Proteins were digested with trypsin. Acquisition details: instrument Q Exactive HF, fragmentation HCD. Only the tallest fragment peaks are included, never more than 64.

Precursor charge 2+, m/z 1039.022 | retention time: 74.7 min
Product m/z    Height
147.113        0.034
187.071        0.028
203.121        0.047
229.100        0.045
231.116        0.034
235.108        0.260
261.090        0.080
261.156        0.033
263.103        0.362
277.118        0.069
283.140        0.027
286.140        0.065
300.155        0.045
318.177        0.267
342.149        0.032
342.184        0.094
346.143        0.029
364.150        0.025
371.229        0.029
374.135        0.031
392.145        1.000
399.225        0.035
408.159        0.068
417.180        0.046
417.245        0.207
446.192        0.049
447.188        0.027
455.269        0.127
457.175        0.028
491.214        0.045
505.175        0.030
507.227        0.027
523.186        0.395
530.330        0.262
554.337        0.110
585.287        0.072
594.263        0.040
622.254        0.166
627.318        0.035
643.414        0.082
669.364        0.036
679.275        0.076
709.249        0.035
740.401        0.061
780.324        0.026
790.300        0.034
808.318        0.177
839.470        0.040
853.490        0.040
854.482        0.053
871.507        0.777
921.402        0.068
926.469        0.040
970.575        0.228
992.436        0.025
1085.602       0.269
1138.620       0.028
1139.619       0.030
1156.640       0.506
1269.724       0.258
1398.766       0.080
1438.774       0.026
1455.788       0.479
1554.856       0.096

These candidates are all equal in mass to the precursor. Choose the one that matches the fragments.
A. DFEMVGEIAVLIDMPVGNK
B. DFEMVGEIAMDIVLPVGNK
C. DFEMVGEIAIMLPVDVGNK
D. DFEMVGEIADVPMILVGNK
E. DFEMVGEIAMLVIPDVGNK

Candidate D, DFEMVGEIADVPMILVGNK.

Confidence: confident, 99%
Fragment assignments:
y1: 147.11
y2: 261.16
y3: 318.18
y4: 417.25
y5: 530.33
y6: 643.41
y8: 871.51
y9: 970.58
y10: 1085.60
y11: 1156.64
y12: 1269.72
y13: 1398.77
y14: 1455.79
y15: 1554.86
b2: 263.10
b3: 392.15
b4: 523.19
b5: 622.25
b6: 679.28
b7: 808.32
b8: 921.40
b9: 992.44
y8-17: 854.48
y11-18: 1138.62
y11-17: 1139.62
y14-17: 1438.77
b3-18: 374.14
b4-18: 505.18
b7-18: 790.30
a2: 235.11
a3: 364.15
a5: 594.26
a7: 780.32
GE internal: 187.07
MV-28 internal: 203.12
PM internal: 229.10
MV internal: 231.12
EM internal: 261.09
FE internal: 277.12
VGE internal: 286.14
GEI internal: 300.16
PMI internal: 342.18
VGEI internal: 399.23
FEM internal: 408.16
EMVG internal: 417.18
PMIL internal: 455.27
FEMV internal: 507.23
PMILV internal: 554.34